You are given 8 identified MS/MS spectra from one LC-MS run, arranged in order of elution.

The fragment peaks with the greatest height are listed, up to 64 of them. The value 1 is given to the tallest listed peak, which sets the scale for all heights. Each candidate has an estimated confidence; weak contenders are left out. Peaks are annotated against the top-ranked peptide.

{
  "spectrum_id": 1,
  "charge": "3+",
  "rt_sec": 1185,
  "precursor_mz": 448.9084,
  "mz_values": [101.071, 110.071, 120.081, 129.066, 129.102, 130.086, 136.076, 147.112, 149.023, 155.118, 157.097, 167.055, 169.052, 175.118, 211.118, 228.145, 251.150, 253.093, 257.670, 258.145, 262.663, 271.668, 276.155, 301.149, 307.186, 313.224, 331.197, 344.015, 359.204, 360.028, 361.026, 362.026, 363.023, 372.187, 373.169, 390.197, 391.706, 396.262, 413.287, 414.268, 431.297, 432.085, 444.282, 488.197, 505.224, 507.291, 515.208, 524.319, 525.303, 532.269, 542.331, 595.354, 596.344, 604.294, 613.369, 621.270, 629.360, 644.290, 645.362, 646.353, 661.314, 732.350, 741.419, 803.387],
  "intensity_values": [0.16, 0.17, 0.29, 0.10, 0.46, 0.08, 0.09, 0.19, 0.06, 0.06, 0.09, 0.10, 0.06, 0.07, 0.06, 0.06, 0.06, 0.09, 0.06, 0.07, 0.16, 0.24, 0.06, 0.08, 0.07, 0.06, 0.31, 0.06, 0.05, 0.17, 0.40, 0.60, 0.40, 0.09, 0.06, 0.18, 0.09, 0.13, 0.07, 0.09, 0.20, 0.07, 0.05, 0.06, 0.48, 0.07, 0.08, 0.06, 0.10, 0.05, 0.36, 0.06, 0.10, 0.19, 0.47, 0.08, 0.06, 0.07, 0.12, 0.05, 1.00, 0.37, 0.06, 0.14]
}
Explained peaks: 147.112 is y1 | 276.155 is y2 | 390.197 is y3 | 505.224 is y4 | 604.294 is y5 | 661.314 is y6 | 732.350 is y7 | 803.387 is y8 | 313.224 is b3 | 414.268 is b4 | 542.331 is b5 | 271.668 is b5^2+ | 613.369 is b6 | 307.186 is b6^2+ | 741.419 is b8 | 129.102 is y1-H2O | 130.086 is y1-NH3 | 258.145 is y2-H2O | 372.187 is y3-H2O | 373.169 is y3-NH3 | 488.197 is y4-NH3 | 644.290 is y6-NH3 | 396.262 is b4-H2O | 524.319 is b5-H2O | 525.303 is b5-NH3 | 262.663 is b5-H2O^2+ | 595.354 is b6-H2O | 596.344 is b6-NH3 | 129.066 is int AG | 157.097 is int GV | 301.149 is int ATQ | 101.071 is imm(Q)
Top candidate: KLATQAAGVDNEK - 99%
Protein's organism: Toxoplasma gondii

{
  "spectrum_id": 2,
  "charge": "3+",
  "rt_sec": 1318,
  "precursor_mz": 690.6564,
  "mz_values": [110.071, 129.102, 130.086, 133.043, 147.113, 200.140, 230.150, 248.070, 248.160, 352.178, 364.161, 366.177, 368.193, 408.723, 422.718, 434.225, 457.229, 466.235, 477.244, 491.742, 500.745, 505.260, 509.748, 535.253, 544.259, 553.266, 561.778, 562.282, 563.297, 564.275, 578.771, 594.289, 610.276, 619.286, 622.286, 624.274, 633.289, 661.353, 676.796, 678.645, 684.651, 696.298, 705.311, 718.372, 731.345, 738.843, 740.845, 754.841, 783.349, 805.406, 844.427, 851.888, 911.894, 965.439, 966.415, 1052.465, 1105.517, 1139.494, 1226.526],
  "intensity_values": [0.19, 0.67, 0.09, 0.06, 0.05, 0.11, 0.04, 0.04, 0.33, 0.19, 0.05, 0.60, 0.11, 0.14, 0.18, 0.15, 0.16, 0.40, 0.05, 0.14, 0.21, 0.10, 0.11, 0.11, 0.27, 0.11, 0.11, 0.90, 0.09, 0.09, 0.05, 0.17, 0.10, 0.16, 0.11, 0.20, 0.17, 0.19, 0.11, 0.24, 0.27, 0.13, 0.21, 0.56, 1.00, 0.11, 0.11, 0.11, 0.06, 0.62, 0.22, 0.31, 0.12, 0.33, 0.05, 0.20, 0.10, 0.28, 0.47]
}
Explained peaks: 147.113 is y1 | 248.160 is y2 | 434.225 is y4 | 505.260 is y5 | 562.282 is y6 | 661.353 is y7 | 718.372 is y8 | 805.406 is y9 | 965.439 is y10 | 1052.465 is y11 | 1139.494 is y12 | 1226.526 is y13 | 738.843 is y15^2+ | 851.888 is y17^2+ | 368.193 is b4 | 594.289 is b6 | 731.345 is b7 | 366.177 is b7^2+ | 844.427 is b8 | 422.718 is b8^2+ | 466.235 is b9^2+ | 509.748 is b10^2+ | 1105.517 is b11 | 553.266 is b11^2+ | 633.289 is b12^2+ | 676.796 is b13^2+ | 705.311 is b14^2+ | 754.841 is b15^2+ | 783.349 is b16^2+ | 911.894 is b19^2+ | 129.102 is y1-H2O | 130.086 is y1-NH3 | 230.150 is y2-H2O | 457.229 is b9-H2O^2+ | 500.745 is b10-H2O^2+ | 544.259 is b11-H2O^2+ | 624.274 is b12-H2O^2+ | 696.298 is b14-H2O^2+ | 684.651 is parent-H2O^3+ | 200.140 is int AK | 248.070 is int SC(cam) | 364.161 is int PEH | 477.244 is int PEHI | 564.275 is int PEHIS | 110.071 is imm(H) | 133.043 is imm(C(cam))
Top candidate: (pyro)-QGAKPEHISSSC(cam)SGVGAGETK - 99%
Protein's organism: Toxoplasma gondii

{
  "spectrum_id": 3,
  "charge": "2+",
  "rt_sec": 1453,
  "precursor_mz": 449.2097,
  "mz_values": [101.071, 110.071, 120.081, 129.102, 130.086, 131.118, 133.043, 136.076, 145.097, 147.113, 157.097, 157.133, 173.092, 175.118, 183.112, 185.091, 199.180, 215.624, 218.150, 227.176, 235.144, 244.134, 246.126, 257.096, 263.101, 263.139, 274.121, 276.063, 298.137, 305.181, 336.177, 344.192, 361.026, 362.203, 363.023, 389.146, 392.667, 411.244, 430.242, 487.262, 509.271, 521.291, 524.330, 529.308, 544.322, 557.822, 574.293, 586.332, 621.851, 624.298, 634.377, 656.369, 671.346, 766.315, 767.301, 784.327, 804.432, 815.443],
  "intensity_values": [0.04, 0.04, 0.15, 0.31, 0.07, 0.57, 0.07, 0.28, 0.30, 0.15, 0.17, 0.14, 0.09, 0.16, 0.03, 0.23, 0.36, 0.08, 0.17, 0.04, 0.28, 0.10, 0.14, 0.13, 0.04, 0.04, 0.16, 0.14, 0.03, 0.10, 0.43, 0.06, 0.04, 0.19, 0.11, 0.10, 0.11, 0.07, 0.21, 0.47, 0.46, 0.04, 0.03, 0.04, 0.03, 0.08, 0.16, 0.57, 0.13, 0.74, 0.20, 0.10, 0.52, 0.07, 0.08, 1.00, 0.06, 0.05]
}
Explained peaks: 147.113 is y1 | 218.150 is y2 | 305.181 is y3 | 362.203 is y4 | 509.271 is y5 | 624.298 is y6 | 784.327 is y7 | 392.667 is y7^2+ | 274.121 is b2 | 389.146 is b3 | 129.102 is y1-H2O | 130.086 is y1-NH3 | 344.192 is y4-H2O | 173.092 is y4-NH3^2+ | 766.315 is y7-H2O | 767.301 is y7-NH3 | 246.126 is a2 | 120.081 is imm(F) | 133.043 is imm(C(cam))
Top candidate: LC(cam)DFGSAK - 99%
Protein's organism: Toxoplasma gondii

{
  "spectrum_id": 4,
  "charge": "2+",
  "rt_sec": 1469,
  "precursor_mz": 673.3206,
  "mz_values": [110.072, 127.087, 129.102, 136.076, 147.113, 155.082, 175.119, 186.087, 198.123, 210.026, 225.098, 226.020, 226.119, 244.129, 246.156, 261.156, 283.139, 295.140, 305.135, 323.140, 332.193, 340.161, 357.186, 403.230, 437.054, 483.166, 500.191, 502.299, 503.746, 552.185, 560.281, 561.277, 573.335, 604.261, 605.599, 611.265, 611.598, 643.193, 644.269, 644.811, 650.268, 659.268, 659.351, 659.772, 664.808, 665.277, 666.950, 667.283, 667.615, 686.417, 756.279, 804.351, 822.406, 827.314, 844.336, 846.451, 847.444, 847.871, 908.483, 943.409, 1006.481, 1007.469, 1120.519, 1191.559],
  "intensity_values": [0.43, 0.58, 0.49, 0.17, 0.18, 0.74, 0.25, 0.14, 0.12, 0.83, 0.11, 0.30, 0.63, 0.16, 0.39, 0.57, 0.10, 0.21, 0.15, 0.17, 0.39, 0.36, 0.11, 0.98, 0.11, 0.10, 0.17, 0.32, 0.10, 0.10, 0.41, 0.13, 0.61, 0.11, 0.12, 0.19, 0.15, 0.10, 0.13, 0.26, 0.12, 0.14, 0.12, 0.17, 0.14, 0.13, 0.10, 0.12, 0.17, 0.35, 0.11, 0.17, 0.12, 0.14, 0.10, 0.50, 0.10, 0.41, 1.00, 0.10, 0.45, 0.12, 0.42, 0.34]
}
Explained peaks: 147.113 is y1 | 261.156 is y2 | 332.193 is y3 | 403.230 is y4 | 502.299 is y5 | 573.335 is y6 | 686.417 is y7 | 846.451 is y8 | 1006.481 is y9 | 503.746 is y9^2+ | 1120.519 is y10 | 1191.559 is y11 | 644.811 is y12^2+ | 155.082 is b2 | 226.119 is b3 | 340.161 is b4 | 500.191 is b5 | 844.336 is b8 | 943.409 is b9 | 129.102 is y1-H2O | 244.129 is y2-NH3 | 483.166 is b5-NH3 | 643.193 is b6-NH3 | 756.279 is b7-NH3 | 827.314 is b8-NH3 | 127.087 is a2 | 198.123 is a3 | 664.808 is parent-NH3^2+ | 186.087 is int AN | 283.139 is int PAN
Top candidate: GPANC(cam)C(cam)IAVAANK - 99%

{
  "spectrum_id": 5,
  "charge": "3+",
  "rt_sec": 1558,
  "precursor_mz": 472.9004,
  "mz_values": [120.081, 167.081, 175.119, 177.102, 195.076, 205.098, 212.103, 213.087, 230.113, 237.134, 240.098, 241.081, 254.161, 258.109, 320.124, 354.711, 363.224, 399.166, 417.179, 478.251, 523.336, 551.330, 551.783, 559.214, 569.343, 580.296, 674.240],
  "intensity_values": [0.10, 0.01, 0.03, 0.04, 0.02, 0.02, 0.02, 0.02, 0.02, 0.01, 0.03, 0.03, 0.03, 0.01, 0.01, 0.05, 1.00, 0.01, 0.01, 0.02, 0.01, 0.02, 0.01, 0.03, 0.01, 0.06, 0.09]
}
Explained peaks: 175.119 is y1 | 363.224 is y6^2+ | 478.251 is y8^2+ | 551.783 is y9^2+ | 580.296 is y10^2+ | 258.109 is b2 | 354.711 is y6-NH3^2+ | 240.098 is b2-H2O | 241.081 is b2-NH3 | 559.214 is b5-H2O | 674.240 is b6-H2O | 230.113 is a2 | 177.102 is int GF-CO | 205.098 is int GF | 213.087 is int DP | 254.161 is int PR | 320.124 is int GFD | 551.330 is int PRPSL | 120.081 is imm(F)
Top candidate: QEGFDDPRPSLR - 90%
Protein's organism: Toxoplasma gondii

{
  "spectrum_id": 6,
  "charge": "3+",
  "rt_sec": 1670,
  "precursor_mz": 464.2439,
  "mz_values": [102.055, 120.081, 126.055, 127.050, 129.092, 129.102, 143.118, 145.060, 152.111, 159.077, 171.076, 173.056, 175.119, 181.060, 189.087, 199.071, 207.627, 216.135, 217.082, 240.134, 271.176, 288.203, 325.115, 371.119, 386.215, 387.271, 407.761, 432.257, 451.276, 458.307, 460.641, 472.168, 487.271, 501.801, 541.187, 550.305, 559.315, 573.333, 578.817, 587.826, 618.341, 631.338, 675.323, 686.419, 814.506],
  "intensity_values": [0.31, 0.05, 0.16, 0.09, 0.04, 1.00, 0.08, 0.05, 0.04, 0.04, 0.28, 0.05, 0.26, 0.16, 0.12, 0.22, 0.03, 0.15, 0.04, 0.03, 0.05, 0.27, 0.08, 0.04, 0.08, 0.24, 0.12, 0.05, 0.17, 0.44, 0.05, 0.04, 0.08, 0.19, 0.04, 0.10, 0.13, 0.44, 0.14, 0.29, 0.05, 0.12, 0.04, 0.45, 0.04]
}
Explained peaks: 175.119 is y1 | 288.203 is y2 | 387.271 is y3 | 458.307 is y4 | 573.333 is y5 | 686.419 is y6 | 814.506 is y7 | 407.761 is y7^2+ | 451.276 is y8^2+ | 501.801 is y9^2+ | 559.315 is y10^2+ | 587.826 is y11^2+ | 631.338 is y12^2+ | 217.082 is b2 | 271.176 is y2-NH3 | 550.305 is y10-H2O^2+ | 578.817 is y11-H2O^2+ | 199.071 is b2-H2O | 371.119 is b4-H2O | 472.168 is b5-H2O | 102.055 is a1 | 189.087 is a2 | 127.050 is int SG-H2O | 145.060 is int SG | 173.056 is int GD | 216.135 is int SK
Top candidate: ESGDTSKLDAVLR - 99%
Protein's organism: Toxoplasma gondii

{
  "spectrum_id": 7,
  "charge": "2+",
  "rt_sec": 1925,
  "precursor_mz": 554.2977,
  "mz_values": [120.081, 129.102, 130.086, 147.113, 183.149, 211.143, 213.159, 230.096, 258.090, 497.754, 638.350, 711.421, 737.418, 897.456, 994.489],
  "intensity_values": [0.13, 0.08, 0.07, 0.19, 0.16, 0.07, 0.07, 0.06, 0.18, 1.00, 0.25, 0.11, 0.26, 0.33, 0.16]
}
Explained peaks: 147.113 is y1 | 638.350 is y6 | 737.418 is y7 | 897.456 is y8 | 497.754 is y9^2+ | 211.143 is b2 | 129.102 is y1-H2O | 130.086 is y1-NH3 | 183.149 is a2 | 230.096 is int PC(cam)-CO | 258.090 is int PC(cam) | 120.081 is imm(F)
Top candidate: LPC(cam)VSSFAVK - 99%
Protein's organism: Toxoplasma gondii

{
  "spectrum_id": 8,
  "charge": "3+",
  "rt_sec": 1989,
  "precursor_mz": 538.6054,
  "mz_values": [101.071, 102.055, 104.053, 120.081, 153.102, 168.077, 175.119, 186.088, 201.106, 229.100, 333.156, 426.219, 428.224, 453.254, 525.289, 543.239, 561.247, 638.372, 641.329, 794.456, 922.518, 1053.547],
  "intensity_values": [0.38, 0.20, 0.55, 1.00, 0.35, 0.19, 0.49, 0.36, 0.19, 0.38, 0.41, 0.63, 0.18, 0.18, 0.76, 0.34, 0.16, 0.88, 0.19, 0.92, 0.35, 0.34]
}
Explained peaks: 175.119 is y1 | 426.219 is y3 | 525.289 is y4 | 638.372 is y5 | 794.456 is y7 | 922.518 is y8 | 1053.547 is y9 | 641.329 is y11^2+ | 186.088 is b2 | 333.156 is b3 | 561.247 is b5 | 453.254 is y8-NH3^2+ | 168.077 is b2-H2O | 543.239 is b5-H2O | 101.071 is a1 | 201.106 is int PM-CO | 229.100 is int PM | 104.053 is imm(M) | 120.081 is imm(F)
Top candidate: QGFPMMQGVLVNHR - 99%
Protein's organism: Toxoplasma gondii

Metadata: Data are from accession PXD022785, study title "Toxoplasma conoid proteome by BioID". The specimen is from Toxoplasma gondii RH. Experimental condition: strain: RH Δku80 TATi; material: tachyzoites; treatment: biotin; dose: 150 µM; time: 24 h; medium: ED1 medium in human foreskin fibroblasts; extract: streptavidin pulldown. Cleaved with trypsin. The spectra were recorded on Q Exactive.